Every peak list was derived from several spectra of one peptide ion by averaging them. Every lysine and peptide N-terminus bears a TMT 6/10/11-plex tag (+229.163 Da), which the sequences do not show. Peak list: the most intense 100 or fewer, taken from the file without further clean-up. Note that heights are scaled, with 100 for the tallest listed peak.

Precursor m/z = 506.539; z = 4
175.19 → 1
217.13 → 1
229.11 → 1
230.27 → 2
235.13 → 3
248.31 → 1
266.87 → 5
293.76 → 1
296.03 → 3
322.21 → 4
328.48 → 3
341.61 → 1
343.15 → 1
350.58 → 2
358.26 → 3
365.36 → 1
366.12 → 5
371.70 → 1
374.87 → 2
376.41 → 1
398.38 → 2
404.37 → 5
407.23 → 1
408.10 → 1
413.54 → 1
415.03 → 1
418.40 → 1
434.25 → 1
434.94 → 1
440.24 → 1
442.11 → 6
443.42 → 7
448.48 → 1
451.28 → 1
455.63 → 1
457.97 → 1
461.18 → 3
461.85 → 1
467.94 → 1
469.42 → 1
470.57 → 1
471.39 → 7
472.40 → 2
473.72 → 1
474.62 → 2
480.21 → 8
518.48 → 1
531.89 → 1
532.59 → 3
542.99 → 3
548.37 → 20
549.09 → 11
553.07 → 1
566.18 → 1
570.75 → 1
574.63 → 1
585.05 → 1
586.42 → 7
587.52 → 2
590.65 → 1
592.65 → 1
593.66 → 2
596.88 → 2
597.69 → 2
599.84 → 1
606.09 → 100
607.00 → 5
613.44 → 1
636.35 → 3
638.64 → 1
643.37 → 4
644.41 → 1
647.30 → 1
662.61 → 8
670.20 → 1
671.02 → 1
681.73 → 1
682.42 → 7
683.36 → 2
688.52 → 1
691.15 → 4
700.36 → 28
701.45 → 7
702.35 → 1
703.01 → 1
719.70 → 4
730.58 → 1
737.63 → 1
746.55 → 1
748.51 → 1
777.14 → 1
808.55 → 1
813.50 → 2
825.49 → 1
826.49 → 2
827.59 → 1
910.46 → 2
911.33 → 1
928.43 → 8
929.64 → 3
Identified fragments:
y2 +KR: 532.59
y2 2+: 266.87
y4 2+ +SE: 374.87
y7 2+ +IPH: 548.37
y8 2+ +D: 606.09
y9 2+ +L: 662.61
y10 2+ +G: 691.15
y11 2+ +G: 719.70
b2 +GA: 358.26
b3 +L: 471.39
b4 +D: 586.42
b6 +GG: 700.36
b7 +L: 813.50
b8 +D: 928.43
b3 13C: 472.40
b4 13C: 587.52
b6 13C: 701.45
Likeliest peptide: GALDGGLDIPHSEKR
Match confidence: 99%
Modifications: only the fixed ones; Theoretical neutral mass: 2022.1264 Da; Explained intensity: 57%

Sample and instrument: The biological material was derived from Zea mays. Peptide fragmentation: CID. Fragment tolerance: 0.5 m/z.